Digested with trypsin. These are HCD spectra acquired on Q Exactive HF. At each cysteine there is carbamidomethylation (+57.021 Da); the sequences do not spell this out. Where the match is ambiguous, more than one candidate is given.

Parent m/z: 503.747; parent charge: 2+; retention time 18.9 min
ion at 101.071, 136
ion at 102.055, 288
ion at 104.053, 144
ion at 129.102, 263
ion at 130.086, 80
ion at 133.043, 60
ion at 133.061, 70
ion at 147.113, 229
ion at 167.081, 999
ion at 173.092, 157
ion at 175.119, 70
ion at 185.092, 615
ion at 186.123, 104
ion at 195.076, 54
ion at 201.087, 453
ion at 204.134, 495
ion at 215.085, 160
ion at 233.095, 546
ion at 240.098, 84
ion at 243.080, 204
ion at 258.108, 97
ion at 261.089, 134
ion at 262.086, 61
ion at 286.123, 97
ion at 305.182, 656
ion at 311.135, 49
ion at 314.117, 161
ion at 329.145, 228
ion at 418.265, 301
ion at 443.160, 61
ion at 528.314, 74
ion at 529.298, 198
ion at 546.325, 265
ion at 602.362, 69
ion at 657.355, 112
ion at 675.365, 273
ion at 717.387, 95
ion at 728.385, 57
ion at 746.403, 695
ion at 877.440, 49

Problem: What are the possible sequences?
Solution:
1) EMAEQLTGK: 99%

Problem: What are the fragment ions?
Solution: 147.113 (y1), 204.134 (y2), 305.182 (y3), 418.265 (y4), 546.325 (y5), 675.365 (y6), 746.403 (y7), 877.440 (y8), 261.089 (b2), 129.102 (y1-H2O), 130.086 (y1-NH3), 186.123 (y2-H2O), 528.314 (y5-H2O), 529.298 (y5-NH3), 657.355 (y6-H2O), 243.080 (b2-H2O), 314.117 (b3-H2O), 443.160 (b4-H2O), 102.055 (a1), 233.095 (a2), 173.092 (int(AE-CO)), 201.087 (int(AE)), 240.098 (int(EQ-H2O)), 258.108 (int(EQ)), 311.135 (int(AEQ-H2O)), 329.145 (int(AEQ)), 101.071 (Imm-Q), 104.053 (Imm-M)

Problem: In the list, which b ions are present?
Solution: b2.

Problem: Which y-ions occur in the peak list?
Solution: y1, y2, y3, y4, y5, y6, y7 and y8.

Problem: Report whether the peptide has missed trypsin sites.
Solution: No missed cleavages.